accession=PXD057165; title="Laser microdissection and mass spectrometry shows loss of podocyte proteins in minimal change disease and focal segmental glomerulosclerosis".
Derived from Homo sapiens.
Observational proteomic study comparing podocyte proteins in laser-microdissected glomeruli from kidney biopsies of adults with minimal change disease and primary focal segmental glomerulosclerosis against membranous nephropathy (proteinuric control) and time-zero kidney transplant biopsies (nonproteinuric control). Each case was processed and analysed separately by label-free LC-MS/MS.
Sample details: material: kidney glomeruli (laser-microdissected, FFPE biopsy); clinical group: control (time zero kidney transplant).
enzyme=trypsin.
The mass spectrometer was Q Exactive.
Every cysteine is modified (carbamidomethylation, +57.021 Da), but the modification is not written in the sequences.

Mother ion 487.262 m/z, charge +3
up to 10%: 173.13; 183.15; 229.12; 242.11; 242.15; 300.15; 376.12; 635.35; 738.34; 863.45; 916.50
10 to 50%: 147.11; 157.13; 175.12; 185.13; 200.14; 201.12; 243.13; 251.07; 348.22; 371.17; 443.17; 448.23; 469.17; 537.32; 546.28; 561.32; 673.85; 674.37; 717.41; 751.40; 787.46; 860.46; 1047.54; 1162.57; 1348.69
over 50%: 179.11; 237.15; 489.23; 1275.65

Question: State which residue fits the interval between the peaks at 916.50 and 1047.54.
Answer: Subtraction gives 131.04, which matches the residue mass of methionine (M) (131.04).

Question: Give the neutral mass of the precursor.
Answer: 1458.764 Da, calculated as (m/z − 1.00728) × 3.

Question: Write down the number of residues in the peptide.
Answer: The peptide is 12 residues long.

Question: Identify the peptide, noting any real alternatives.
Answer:
#1 LALDMEIHAYRK [firm]

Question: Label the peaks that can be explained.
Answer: 147.11: y1, 157.13: a2, 185.13: b2, 300.15: internal-ALD, 376.12: internal-DME, 537.32: y4, 673.85: y11++, 674.37: y5, 787.46: y6, 916.50: y7, 1047.54: y8, 1162.57: y9, 1275.65: y10

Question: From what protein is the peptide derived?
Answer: Prelamin-A/C (LMNA, P02545), residues 367 to 378.

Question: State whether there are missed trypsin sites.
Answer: 1; cleavage was missed after R11.

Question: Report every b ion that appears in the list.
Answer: b2.